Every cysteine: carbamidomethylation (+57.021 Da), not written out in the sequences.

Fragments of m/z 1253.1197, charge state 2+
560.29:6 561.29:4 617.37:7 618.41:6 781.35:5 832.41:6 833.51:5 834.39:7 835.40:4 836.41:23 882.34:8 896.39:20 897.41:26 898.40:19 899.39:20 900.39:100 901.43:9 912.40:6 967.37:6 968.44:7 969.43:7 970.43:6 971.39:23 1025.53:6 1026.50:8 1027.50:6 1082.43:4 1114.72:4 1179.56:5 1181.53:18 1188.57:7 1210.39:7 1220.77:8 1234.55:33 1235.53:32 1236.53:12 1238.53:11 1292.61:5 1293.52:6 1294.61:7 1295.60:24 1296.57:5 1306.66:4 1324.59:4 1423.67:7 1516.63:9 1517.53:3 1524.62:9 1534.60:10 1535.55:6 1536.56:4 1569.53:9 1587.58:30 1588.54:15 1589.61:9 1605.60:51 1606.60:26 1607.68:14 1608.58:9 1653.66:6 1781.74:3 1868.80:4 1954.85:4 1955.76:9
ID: YLSSVSSQETQGGPLAPM(+15.99)TGTIEK(+8.01) (0.99)
Modified residues: oxidation on M18 and a heavy SILAC label on K24
Precursor error: +2.1 ppm
Share of listed intensity explained: 51%
Backbone bonds with an ion: 11 of 23
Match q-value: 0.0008
Precursor neutral mass: 2504.225 Da
Order taken from the database: Y1-V5, P14-L15, P17-K24
Fragment matches: {"y8+": 900.39, "y9+ +A": 971.39, "y11+ +PL": 1181.53, "y12+ +G": 1238.53, "y13+ +G": 1295.60, "y14+ +Q": 1423.67, "y15+ +T": 1524.62, "y16+ +E": 1653.66, "y17+ +Q": 1781.74, "y18+ +S": 1868.80, "y19+ +S": 1955.76, "b10+": 1082.43, "b11+ +Q": 1210.39, "b13+ +GG": 1324.59, "b15+ +PL": 1534.60, "b16+ +A": 1605.60, "y19-H2O++": 969.43, "b8-H2O+": 834.39, "b15-H2O+": 1516.63, "b16-H2O+": 1587.58, "y8+ M+1": 901.43, "b15+ M+1": 1535.55, "b16-H2O+ M+1": 1588.54, "b16+ M+1": 1606.60}

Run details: Taxonomy: Homo sapiens. Experimental condition: strain: 293T; material: cell lysate; extract: streptavidin affinity purification. Digestion enzyme: trypsin. Instrument for these spectra: LTQ Orbitrap Velos. MS2 resolution: low (0.5 m/z tolerance).